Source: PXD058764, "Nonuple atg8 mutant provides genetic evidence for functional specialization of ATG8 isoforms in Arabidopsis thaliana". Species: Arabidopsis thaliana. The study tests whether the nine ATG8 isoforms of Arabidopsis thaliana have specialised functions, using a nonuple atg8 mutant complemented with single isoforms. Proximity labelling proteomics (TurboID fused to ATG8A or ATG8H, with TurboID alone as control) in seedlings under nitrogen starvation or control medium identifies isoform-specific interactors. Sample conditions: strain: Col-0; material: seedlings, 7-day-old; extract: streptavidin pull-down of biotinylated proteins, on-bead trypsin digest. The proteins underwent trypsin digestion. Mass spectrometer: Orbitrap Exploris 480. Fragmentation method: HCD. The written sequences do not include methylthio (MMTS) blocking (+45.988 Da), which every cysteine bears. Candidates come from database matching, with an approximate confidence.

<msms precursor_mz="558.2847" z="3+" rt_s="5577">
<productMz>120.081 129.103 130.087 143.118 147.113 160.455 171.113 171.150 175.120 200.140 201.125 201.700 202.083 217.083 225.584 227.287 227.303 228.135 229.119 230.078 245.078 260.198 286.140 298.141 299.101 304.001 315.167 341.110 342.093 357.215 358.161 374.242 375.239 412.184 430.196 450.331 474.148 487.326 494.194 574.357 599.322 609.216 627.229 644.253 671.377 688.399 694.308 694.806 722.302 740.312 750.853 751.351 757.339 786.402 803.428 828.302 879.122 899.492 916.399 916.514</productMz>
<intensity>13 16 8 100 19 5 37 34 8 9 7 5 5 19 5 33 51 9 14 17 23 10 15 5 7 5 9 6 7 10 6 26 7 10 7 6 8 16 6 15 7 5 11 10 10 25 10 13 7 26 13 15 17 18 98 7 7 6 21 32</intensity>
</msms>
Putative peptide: GLDEDNLLDNSLNLK
Match probability: 99%
Monoisotopic mass: 1671.8315 Da
Precursor error: +0.4 ppm
Cleavages seen: 11 of 14
Protein's organism: Arabidopsis thaliana
Precursor neutral mass: 1671.832 Da
Order not fixed by the main ion series: G1-L2, E4-N6
Explained peaks: y1-18 at 129.103 | y1-17 at 130.087 | a2 at 143.118 | y1 at 147.113 | b2 at 171.113 | internal-NL-28 at 200.140 | internal-SL at 201.125 | internal-NS at 202.083 | internal-DE-28 at 217.083 | internal-NL at 228.135 | internal-LD at 229.119 | internal-DN at 230.078 | internal-DE at 245.078 | y2 at 260.198 | b3 at 286.140 | internal-NSL at 315.167 | y3-17 at 357.215 | internal-LDE at 358.161 | y3 at 374.242 | internal-LDNS at 430.196 | internal-DEDN at 474.148 | y4 at 487.326 | y5 at 574.357 | b6-17 at 627.229 | b6 at 644.253 | y6-17 at 671.377 | y6 at 688.399 | b7-17 at 740.312 | b7 at 757.339 | y7-17 at 786.402 | y7 at 803.428 | y8-17 at 899.492 | y8 at 916.514